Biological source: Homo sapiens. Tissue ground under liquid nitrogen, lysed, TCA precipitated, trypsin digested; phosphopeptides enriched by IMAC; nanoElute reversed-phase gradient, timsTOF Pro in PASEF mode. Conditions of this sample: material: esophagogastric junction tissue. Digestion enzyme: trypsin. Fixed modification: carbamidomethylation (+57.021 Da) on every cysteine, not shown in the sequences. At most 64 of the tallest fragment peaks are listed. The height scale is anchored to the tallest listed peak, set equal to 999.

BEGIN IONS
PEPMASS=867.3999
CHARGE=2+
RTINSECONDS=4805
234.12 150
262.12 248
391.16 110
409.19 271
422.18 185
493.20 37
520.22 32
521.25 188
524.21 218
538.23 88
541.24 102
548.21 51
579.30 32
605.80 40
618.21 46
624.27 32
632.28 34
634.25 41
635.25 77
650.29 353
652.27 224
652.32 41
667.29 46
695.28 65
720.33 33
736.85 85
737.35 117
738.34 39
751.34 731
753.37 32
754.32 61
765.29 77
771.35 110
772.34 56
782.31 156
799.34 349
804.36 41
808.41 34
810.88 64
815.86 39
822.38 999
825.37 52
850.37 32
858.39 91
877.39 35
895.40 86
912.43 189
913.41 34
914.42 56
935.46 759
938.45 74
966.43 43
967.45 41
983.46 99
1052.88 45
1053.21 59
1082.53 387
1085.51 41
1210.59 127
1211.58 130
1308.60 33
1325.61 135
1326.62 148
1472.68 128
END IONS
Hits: {"NFFDQFLATEVCSR": "almost certain"}
Error: -1.5 ppm; Explained intensity: 84%; Bond coverage: 10 of 13; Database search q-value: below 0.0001; Protein: Gastric triacylglycerol lipase (LIPF, P07098); Protein positions: 235-248; Observed mass: 1732.785 Da; Specificity: one end was not made by the enzyme; Order taken from the database: N1-F2, C12-R14
Fragment matches: y3 +CSR at 422.18; y4 +V at 521.25; y5 +E at 650.29; y6 +T at 751.34; y7 +A at 822.38; y8 +L at 935.46; y9 +F at 1082.53; y10 +Q at 1210.59; y10++ at 605.80; y11 +D at 1325.61; y12 +F at 1472.68; y12++ at 736.85; b2 +NF at 262.12; b3 +F at 409.19; b4 +D at 524.21; b5 +Q at 652.27; b6 +F at 799.34; b7 +L at 912.43; b8 +A at 983.46; y5-H2O at 632.28; y7-H2O at 804.36; y11-NH3 at 1308.60; b5-H2O at 634.25; b5-NH3 at 635.25; b6-NH3 at 782.31; b7-NH3 at 895.40; b8-NH3 at 966.43; a2 at 234.12; a5 at 624.27; a6 at 771.35; prec-H2O++ at 858.39; int(FDQ) at 391.16; int(FFDQ) at 538.23; y12++ isotope at 737.35; y10 isotope at 1211.58; y11 isotope at 1326.62